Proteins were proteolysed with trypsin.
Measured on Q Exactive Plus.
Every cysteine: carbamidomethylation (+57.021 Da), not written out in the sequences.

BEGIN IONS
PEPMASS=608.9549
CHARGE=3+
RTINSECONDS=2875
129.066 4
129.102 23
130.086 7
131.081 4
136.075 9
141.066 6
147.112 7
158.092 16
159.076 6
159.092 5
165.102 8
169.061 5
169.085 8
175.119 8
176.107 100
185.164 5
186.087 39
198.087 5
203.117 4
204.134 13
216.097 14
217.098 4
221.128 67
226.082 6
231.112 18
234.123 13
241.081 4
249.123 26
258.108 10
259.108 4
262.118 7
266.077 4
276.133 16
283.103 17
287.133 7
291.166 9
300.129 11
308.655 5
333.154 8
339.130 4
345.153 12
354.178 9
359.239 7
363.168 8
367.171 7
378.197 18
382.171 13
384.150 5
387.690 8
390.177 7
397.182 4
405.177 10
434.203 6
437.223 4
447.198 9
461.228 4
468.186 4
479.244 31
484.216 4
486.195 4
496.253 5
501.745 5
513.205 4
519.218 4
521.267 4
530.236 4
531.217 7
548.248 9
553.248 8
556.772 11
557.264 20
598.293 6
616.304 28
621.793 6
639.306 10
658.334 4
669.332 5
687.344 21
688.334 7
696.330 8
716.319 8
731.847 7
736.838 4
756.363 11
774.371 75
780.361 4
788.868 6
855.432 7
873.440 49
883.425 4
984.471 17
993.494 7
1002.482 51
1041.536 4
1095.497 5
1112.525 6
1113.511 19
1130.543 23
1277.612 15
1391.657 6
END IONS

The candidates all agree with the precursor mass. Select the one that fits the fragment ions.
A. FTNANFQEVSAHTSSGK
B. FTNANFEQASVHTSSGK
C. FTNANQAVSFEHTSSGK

The answer is A. Matching the b and y ions to the spectrum gives 25 for A, 20 for B and 17 for C.

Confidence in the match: almost certain, 99%
Fragment matches: y8 774.371, a2 221.128, y10 1002.482, y9 873.440, NA internal 186.087, y5 479.244, y6 616.304, b2 249.123, y11 1130.543, y1-18 129.102, y7 687.344, y11-17^2 557.264, y11-17 1113.511, b2-18 231.112, y4 378.197, y10-18 984.471, FQ internal 276.133, NA-28 internal 158.092, y12 1277.612, TN internal 216.097, NF-28 internal 234.123, y2 204.134, b3-18 345.153, y11-18^2 556.772, y8-18 756.363, NAN internal 300.129, y12^2 639.306, QE internal 258.108, FQE internal 405.177, y3 291.166, b5 548.248, NANF internal 447.198, y13^2 696.330, y8^2 387.690, b3 363.168, ANF internal 333.154, TNA internal 287.133, y9-18 855.432, NFQ internal 390.177, NF internal 262.118, b5-17 531.217, y14^2 731.847, y1-17 130.086, y1 147.112, y6-18 598.293, y13 1391.657, y11-18 1112.525, y15^2 788.868, SA internal 159.076, SA-18 internal 141.066, b4 434.203, y6^2 308.655, y10^2 501.745, y7-18 669.332, TN-18 internal 198.087, y9^2 437.223, SAHT internal 397.182, NFQE internal 519.218, b5-18 530.236, y15-17^2 780.361, SA-28 internal 131.081, TN internal isotope 217.098